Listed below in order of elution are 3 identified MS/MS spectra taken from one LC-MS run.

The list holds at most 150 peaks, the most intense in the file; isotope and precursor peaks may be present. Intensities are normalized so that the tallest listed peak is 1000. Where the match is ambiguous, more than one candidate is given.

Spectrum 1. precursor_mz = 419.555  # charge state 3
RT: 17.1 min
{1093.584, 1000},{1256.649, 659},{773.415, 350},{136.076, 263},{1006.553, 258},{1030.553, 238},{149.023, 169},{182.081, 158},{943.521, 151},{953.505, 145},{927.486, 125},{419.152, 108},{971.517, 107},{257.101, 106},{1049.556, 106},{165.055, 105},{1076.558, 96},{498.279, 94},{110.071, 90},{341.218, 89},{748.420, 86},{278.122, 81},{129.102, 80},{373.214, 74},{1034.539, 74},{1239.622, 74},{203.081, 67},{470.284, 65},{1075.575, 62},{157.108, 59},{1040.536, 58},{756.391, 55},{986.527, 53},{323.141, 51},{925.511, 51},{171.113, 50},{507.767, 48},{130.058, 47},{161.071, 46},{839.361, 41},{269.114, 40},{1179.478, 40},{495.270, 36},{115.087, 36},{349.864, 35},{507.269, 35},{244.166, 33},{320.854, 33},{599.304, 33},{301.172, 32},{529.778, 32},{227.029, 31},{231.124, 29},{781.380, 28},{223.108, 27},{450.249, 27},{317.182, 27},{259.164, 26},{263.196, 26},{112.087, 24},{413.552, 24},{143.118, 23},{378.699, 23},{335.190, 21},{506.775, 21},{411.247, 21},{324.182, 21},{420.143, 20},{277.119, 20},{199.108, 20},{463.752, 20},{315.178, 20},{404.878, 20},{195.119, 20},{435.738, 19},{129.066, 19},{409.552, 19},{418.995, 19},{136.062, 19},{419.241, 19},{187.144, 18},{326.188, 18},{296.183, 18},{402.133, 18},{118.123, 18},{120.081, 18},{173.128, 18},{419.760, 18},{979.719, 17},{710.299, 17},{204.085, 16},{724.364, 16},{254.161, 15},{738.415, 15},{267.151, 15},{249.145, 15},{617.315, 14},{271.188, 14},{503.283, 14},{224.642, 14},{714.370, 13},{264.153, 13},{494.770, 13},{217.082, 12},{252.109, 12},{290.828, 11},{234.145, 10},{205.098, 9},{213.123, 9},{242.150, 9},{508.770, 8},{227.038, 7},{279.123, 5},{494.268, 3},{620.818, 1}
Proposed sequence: RRYGTRPTSY
Probability: 99%
Identified fragments: parent 1256.649, b6-NH3 773.415, imm. Y 136.076, y1 182.081, b8-NH3 971.517, b9 1075.575, b2++ 157.108, y2 269.114, b9-NH3++ 529.778, y7 781.380, imm. R-NH3 112.087, parent-H2O+++ 413.552, b7-NH3++ 435.738, b2-NH3 296.183, y6 724.364, b4++ 267.151, b5-NH3 617.315, b8++ 494.770

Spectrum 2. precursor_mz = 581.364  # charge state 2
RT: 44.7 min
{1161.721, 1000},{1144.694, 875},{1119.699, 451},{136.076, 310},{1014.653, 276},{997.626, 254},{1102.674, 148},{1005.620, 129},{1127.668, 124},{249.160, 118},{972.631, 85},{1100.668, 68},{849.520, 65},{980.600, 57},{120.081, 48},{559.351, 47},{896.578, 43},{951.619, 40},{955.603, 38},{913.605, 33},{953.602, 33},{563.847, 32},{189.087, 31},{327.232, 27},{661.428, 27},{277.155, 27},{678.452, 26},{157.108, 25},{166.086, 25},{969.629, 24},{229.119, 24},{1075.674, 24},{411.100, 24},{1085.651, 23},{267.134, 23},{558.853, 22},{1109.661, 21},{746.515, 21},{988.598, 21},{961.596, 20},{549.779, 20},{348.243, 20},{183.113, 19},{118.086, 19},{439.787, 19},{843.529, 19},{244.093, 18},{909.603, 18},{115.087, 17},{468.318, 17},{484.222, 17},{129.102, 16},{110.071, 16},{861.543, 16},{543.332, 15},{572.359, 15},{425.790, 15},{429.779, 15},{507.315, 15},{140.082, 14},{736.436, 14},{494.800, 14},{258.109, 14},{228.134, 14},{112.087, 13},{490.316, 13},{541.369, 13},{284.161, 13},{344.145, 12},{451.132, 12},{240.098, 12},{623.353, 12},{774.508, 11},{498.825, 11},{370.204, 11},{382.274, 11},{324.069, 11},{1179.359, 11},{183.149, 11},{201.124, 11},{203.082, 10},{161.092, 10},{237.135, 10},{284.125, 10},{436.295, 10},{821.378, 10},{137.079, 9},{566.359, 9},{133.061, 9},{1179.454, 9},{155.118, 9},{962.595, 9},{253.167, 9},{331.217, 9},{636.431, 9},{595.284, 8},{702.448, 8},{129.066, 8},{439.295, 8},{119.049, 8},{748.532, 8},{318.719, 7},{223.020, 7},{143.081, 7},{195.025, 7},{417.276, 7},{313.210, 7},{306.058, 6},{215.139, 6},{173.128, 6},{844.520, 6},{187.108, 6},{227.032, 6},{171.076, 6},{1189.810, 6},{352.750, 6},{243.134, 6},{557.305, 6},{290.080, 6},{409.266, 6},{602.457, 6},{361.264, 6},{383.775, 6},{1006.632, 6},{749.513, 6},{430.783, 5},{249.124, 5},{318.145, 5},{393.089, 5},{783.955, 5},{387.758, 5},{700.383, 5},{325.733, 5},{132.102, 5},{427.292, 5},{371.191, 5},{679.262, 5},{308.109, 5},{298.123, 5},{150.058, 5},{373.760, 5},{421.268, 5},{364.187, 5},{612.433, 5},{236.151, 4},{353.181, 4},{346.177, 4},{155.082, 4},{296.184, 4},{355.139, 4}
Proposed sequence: RRILRLSTF
Probability: 90%
Identified fragments: parent 1161.721, y8 1005.620, y7 849.520, imm. F 120.081, b5-NH3 678.452, y1 166.086, y2 267.134, y8-NH3 988.598, b5++ 348.243, b7-NH3++ 439.787, parent-H2O++ 572.359, y6 736.436, y8-NH3++ 494.800, imm. R-NH3 112.087, b8-NH3++ 490.316, y5 623.353, b8++ 498.825, b7-H2O++ 439.295, b2 313.210, b3-NH3 409.266, y8 M+1 1006.632, y2-H2O 249.124, b2-NH3 296.184

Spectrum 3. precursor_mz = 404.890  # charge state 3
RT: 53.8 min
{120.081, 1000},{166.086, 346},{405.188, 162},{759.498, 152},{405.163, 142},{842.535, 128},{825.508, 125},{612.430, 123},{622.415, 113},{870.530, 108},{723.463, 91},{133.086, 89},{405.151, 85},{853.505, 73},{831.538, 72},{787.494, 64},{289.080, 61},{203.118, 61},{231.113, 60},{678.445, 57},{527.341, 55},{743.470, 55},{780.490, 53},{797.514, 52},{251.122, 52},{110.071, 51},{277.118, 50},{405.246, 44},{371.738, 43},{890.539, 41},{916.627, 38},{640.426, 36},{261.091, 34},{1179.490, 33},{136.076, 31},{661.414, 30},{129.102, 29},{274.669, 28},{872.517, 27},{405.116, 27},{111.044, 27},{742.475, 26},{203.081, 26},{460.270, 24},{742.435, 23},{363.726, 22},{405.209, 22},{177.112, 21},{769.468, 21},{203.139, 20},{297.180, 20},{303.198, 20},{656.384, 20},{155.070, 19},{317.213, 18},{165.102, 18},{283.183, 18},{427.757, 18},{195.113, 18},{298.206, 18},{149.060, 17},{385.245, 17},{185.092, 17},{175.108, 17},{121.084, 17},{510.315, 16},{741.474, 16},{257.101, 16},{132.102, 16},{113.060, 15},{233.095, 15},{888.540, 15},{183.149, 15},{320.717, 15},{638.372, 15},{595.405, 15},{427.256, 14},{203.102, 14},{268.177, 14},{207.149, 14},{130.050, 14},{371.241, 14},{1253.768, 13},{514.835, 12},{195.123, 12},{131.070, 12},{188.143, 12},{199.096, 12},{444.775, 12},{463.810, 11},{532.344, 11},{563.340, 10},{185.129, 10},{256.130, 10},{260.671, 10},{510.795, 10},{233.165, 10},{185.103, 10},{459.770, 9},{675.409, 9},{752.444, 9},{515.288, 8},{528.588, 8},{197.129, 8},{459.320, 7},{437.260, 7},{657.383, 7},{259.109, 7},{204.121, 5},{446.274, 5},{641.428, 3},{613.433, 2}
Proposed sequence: KRNKIFMEF
Probability: 99%
Identified fragments: imm. F 120.081, y1 166.086, a6 759.498, a5 612.430, b5-H2O 622.415, b6 787.494, b4 527.341, y2-H2O 277.118, b5 640.426, int ME 261.091, b6-H2O++ 385.245, imm. F M+1 121.084, b4-NH3 510.315, int ME-CO 233.095, b5++ 320.717, b2-NH3 268.177, b7++ 459.770, b8-H2O++ 515.288, b5 M+1 641.428, a5 M+1 613.433

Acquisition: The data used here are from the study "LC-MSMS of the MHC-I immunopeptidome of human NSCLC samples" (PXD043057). Organism(s): Homo sapiens. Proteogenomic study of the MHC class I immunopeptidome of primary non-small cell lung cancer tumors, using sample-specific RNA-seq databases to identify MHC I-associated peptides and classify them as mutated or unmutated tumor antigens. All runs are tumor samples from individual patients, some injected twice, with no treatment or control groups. Experimental condition: material: lung tumor tissue; clinical group: non-small cell lung carcinoma; extract: MHC class I immunoprecipitation (W6/32), eluted peptides. Note that the peptides were measured with no protease digestion. For these measurements the instrument was orbitrap.